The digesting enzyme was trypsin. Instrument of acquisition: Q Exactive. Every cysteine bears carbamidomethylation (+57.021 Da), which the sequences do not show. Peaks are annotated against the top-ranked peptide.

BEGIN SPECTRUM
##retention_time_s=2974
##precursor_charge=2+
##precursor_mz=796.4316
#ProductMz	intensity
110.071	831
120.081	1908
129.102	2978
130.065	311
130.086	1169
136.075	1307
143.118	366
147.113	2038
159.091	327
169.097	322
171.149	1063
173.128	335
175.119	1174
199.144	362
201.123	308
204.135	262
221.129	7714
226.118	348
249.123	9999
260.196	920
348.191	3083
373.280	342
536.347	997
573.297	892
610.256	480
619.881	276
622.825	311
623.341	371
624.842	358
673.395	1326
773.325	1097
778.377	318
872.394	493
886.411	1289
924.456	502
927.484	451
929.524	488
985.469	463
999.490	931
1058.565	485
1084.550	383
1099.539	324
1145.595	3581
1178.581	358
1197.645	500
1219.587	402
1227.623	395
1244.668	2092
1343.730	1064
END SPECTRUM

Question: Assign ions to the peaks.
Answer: 110.071 H immonium, 120.081 F immonium, 129.102 y1-18, 130.086 y1-17, 136.075 Y immonium, 147.113 y1, 171.149 internal-VV-28, 199.144 internal-VV, 221.129 a2, 249.123 b2, 260.196 y2, 348.191 b3, 373.280 y3, 536.347 y4, 573.297 y9(2+), 622.825 y10(2+), 673.395 y5, 929.524 y7, 1058.565 y8, 1145.595 y9, 1219.587 b10, 1227.623 y10-17, 1244.668 y10, 1343.730 y11

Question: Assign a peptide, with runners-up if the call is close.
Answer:
  TFVVSEQQHYILK [99%]

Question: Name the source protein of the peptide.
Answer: Signal transducer and activator of transcription (DPMN_153371, A0A9D4FPU1), residues 343 to 355; number of other genes with the same peptide: 1.

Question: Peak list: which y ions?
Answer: y1, y2, y3, y4, y5, y7, y8, y9, y10 and y11.